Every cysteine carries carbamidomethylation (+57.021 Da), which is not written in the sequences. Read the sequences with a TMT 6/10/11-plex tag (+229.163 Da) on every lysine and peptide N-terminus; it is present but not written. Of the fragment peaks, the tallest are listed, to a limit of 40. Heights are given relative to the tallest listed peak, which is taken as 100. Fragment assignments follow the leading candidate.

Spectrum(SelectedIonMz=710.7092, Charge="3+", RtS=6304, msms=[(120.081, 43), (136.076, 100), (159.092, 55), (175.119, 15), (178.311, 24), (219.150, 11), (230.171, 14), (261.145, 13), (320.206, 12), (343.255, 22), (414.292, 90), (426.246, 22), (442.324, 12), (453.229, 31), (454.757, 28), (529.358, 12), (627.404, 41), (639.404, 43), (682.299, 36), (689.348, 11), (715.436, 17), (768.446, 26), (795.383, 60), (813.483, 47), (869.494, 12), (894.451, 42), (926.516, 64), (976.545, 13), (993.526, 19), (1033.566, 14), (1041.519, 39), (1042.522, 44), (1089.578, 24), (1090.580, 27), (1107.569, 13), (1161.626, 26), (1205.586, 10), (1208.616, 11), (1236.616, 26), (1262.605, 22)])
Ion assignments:
ion	m/z
y1	175.119
y3	453.229
y5	682.299
y6	795.383
y7	894.451
y8	1041.519
b1	343.255
b2	414.292
b4	639.404
b5	768.446
b6	869.494
b7	926.516
b8	1089.578
Imm-F	120.081
Imm-Y	136.076
intact tag	230.171
y8 isotope	1042.522
b8 isotope	1090.580
Best candidate: LAPQETGYFVLNDMFR
Certainty: probable
Mods: only the fixed ones
Peptide ends: one end was not made by the enzyme
Order not fixed by the main ion series: P3-Q4, N12-D13, M14-F15

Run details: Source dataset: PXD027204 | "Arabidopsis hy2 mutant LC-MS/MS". Source organism: Arabidopsis thaliana. Recorded for this sample: strain: Col-4; material: seedlings; genotype: wild type; medium: half-strength Murashige and Skoog, 1% sucrose, agar; fraction: 5. Peptides were produced with trypsin as the protease. For these measurements the instrument was Orbitrap Fusion Lumos and fragmentation was done by HCD.